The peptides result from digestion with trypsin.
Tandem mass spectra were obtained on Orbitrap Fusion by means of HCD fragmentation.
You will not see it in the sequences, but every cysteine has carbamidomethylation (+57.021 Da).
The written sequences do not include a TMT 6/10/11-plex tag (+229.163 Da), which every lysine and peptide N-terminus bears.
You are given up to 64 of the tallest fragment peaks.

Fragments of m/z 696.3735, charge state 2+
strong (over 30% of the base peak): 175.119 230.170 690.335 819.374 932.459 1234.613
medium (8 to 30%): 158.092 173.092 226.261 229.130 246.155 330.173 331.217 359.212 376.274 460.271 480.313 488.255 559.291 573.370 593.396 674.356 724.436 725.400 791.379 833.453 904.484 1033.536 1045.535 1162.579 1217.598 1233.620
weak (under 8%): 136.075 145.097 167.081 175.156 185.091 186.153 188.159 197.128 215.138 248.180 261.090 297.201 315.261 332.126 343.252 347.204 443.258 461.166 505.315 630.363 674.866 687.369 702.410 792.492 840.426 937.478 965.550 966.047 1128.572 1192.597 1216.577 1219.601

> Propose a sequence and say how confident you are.
EEAMEILTAR
ID confidence: 99%
Alternatives: none

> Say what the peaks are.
{"175.119": "y1", "246.155": "y2", "347.204": "y3", "573.370": "y5", "702.410": "y6", "833.453": "y7", "904.484": "y8", "1033.536": "y9", "359.212": "b1", "488.255": "b2", "559.291": "b3", "690.335": "b4", "819.374": "b5", "932.459": "b6", "1045.535": "b7", "158.092": "y1-NH3", "229.130": "y2-NH3", "330.173": "y3-NH3", "443.258": "y4-NH3", "1128.572": "b8-H2O", "331.217": "a1", "791.379": "a5", "687.369": "prec-H2O(2+)", "145.097": "int(TA-CO)", "173.092": "int(TA)", "197.128": "int(LT-H2O)", "215.138": "int(LT)", "261.090": "int(ME)", "332.126": "int(EAM)", "461.166": "int(EAME)", "230.170": "cleaved tag"}

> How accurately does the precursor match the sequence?
The m/z should be 696.3737 in theory, so the error is -0.3 ppm.

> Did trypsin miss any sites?
None were missed.

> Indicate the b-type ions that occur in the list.
b1, b2, b3, b4, b5, b6 and b7.

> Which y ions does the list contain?
y1, y2, y3, y5, y6, y7, y8 and y9.